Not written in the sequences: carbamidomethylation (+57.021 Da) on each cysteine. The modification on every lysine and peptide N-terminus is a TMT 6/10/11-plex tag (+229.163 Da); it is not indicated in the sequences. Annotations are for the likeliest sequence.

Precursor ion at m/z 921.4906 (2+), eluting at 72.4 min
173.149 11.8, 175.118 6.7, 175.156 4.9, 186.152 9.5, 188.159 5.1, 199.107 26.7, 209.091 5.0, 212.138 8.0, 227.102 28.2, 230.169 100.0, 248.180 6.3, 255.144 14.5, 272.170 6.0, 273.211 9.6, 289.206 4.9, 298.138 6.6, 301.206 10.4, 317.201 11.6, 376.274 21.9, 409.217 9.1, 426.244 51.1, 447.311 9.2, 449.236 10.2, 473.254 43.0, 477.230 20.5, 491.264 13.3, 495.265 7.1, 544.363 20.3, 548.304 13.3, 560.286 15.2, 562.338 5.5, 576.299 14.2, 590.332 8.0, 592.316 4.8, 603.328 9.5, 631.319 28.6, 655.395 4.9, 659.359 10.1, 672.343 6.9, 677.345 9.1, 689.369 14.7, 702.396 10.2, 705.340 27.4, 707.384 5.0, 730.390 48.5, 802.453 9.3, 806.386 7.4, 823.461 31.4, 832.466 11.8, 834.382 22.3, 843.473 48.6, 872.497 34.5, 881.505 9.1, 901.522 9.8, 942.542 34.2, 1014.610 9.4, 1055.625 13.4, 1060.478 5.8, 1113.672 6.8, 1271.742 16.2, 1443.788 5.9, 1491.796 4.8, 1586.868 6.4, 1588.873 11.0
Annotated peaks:
- y(1), 175.118
- y(2), 272.170
- y(4), 426.244
- b(1), 301.206
- b(3), 473.254
- b(4), 560.286
- b(5), 631.319
- b(6), 730.390
- b(7), 843.473
- b(8), 942.542
- b(9), 1055.625
- y(2)-NH3, 255.144
- y(4)-NH3, 409.217
- y(5)-H3PO4, 495.265
- y(6)-H3PO4, 592.316
- y(7)-H3PO4, 689.369
- y(8)-H3PO4, 802.453
- y(9)-H3PO4, 901.522
- y(10)-H3PO4, 1014.610
- y(11)-H3PO4, 1113.672
- y(13)-H3PO4, 1271.742
- y(15)-H3PO4, 1443.788
- a(1), 273.211
- a(5), 603.328
- a(6), 702.396
- prec-H3PO4(2+), 872.497
- whole tag, 230.169
Proposed sequence: AGDSAVLVLPPS(ph)PGPR, confident
Mods: phosphorylation on S12; Calculated mass: 1840.9651 Da; Precursor error: +0.8 ppm; Bond coverage: 11 of 15; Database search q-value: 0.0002; Protein's organism: Homo sapiens; Precursor neutral mass: 1840.967 Da

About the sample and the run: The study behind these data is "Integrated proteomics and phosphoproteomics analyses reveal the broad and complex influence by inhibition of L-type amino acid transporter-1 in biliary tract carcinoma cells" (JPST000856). The sample was sourced from Homo sapiens. Recorded for this sample: strain: HuCCT1; material: biliary tract cancer cells; extract: IMAC phosphopeptide enrichment. Digest: trypsin. Note that the instrument was Q Exactive.